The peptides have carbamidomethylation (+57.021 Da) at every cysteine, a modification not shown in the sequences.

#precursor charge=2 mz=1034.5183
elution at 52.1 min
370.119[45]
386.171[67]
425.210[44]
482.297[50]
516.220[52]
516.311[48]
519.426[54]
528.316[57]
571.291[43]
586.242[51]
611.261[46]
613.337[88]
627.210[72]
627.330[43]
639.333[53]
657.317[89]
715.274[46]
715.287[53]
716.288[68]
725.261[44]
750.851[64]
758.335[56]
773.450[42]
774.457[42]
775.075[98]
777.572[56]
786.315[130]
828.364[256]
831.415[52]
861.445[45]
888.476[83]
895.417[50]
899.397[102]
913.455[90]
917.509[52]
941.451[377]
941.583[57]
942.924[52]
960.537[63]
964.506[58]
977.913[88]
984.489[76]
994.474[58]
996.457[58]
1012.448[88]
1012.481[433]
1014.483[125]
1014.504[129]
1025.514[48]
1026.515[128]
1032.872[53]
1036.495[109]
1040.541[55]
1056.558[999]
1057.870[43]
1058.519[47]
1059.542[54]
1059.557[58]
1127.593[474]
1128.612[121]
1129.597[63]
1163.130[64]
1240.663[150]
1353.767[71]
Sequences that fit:
  AQEQEELLAPADGTVELVR: fairly confident
Calculated monoisotopic mass: 2067.0484 Da | Precursor error: -12.7 ppm | Share of listed intensity explained: 52% | Bonds covered: 8 of 18 | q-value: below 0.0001 | Precursor neutral mass: 2067.022 Da | Order not fixed by the main ion series: A1-E5, P10-A11, G13-V15, E16-R19
Peak assignments:
516.311 → y4
773.450 → y7
888.476 → y8
1056.558 → y10
1127.593 → y11
1240.663 → y12
1353.767 → y13
586.242 → b5
715.287 → b6
828.364 → b7
941.451 → b8
1012.481 → b9
861.445 → y16-H2O++
994.474 → b9-H2O
913.455 → a8
984.489 → a9
1025.514 → precursor-H2O++
774.457 → y7 M+1

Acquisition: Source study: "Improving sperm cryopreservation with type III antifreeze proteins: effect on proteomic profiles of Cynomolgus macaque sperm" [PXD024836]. The peptides come from proteins digested with trypsin. What were the spectra measured on? timsTOF Pro.